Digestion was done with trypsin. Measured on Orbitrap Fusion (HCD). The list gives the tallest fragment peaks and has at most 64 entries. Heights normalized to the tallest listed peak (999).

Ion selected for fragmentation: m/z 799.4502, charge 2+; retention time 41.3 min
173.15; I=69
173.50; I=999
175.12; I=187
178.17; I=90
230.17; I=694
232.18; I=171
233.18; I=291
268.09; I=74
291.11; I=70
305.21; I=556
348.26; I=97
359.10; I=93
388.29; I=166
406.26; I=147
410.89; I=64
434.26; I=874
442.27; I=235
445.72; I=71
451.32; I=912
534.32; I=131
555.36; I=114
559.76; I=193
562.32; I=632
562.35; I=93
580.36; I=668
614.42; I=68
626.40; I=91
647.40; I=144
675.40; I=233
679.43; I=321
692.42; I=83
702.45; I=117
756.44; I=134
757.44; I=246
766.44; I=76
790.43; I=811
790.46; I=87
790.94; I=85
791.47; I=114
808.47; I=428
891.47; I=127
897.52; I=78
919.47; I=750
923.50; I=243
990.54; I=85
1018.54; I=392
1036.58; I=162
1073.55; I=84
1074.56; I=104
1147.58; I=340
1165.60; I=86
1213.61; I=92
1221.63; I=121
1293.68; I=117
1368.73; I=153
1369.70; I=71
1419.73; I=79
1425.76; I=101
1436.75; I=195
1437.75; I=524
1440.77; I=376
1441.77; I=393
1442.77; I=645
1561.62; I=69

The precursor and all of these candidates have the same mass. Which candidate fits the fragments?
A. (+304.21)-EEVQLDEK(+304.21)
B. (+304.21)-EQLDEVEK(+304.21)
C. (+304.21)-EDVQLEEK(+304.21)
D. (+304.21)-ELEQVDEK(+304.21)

The answer is B. Counting the matched b and y ions gives 7 for A, 13 for B, 5 for C and 5 for D.

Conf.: 99%
Marked peaks: whole tag (305.21), a1+ (406.26), b1+ (434.26), y1+ (451.32), a2+ (534.32), b2+ (562.32), y2-H2O+ (562.35), y2+ (580.36), a3+ (647.40), b3+ (675.40), y3+ (679.43), b4+ (790.43), y4-H2O+ (790.46), parent-NH3++ (790.94), y4+ (808.47), a5+ (891.47), b5+ (919.47), y5+ (923.50), a6+ (990.54), b6+ (1018.54), y6+ (1036.58), b7+ (1147.58)